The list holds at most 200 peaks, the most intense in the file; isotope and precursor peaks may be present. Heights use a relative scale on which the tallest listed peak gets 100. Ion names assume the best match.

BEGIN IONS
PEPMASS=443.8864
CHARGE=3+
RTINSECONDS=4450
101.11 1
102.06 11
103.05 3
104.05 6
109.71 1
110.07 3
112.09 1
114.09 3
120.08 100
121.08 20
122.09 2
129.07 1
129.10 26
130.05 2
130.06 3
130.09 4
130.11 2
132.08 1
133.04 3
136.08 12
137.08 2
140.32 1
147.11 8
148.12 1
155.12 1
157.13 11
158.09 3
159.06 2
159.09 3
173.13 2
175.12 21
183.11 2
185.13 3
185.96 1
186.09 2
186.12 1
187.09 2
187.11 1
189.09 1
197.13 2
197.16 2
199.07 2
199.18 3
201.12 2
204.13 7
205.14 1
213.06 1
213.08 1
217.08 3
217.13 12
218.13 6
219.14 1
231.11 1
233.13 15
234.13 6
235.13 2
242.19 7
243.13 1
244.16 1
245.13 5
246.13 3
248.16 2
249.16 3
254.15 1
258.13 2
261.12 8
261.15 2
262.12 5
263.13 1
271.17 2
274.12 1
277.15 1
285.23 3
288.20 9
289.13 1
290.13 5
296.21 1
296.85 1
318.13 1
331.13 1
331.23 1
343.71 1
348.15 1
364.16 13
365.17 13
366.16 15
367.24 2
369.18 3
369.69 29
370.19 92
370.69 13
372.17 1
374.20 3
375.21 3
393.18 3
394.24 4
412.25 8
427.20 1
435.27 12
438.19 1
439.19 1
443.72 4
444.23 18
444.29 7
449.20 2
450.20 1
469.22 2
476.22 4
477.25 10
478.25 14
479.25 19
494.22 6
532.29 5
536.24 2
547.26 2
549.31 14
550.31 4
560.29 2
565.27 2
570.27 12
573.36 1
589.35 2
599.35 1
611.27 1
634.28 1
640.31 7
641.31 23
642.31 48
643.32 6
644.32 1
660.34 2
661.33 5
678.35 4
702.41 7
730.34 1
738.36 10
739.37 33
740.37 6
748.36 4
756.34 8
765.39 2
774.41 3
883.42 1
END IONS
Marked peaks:
ion	m/z
a1	101.11
E immonium	102.06
R-NH3 immonium	112.09
F immonium	120.08
F immonium isotope	121.08
F immonium 2nd isotope	122.09
y1-NH3	158.09
y1	175.12
b2	242.19
y2-NH3	271.17
y2	288.20
b3	393.18
y3	435.27
b8-H2O++	439.19
b4-H2O	476.22
b4	494.22
y4-NH3	532.29
b5-H2O	547.26
y4	549.31
b5	565.27
b6-H2O	634.28
y5-H2O	660.34
y5-NH3	661.33
y5	678.35
y6-NH3	748.36
y6	765.39
Top hit: KIC(triox)TASENFLR - 0.90
Modified residues: trioxidation on C3
Precursor mass error: -1.6 ppm
Cleavages seen: 9 of 10
Protein: Neuronal membrane glycoprotein M6-a (Gpm6a, P35802)
Position in protein: 190-200
Observed mass: 1328.637 Da

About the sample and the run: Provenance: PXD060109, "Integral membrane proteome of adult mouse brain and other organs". Species of origin: Mus musculus. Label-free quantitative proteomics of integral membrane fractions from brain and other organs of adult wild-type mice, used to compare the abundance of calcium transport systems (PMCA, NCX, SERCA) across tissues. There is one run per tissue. The sample: genotype: wild type; material: forebrain; extract: integral membrane fraction (carbonate-extracted); time: adult. The proteins underwent trypsin digestion.